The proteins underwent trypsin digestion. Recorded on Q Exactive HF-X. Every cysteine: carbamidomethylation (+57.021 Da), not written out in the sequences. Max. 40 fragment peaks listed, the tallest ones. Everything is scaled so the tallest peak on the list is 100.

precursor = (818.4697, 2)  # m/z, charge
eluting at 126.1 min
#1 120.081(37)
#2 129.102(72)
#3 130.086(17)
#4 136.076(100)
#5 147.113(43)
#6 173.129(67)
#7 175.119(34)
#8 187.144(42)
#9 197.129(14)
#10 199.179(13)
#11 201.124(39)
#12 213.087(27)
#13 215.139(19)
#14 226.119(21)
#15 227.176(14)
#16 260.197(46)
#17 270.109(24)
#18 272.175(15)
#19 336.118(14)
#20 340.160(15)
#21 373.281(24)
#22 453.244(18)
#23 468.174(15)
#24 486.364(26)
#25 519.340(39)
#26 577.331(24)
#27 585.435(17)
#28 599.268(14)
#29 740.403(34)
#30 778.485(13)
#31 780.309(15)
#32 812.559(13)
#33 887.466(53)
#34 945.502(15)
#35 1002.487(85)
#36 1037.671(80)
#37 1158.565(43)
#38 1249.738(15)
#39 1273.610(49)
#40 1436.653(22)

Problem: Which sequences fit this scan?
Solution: ITDGPDPQNIVLILK, probability 99%

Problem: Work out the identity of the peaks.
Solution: 147.113 y1; 260.197 y2; 373.281 y3; 486.364 y4; 585.435 y5; 812.559 y7; 1037.671 y9; 519.340 y9++; 215.139 b2; 599.268 b6; 129.102 y1-H2O; 130.086 y1-NH3; 197.129 b2-H2O; 187.144 a2; 270.109 int DGP; 340.160 int PQN; 453.244 int PQNI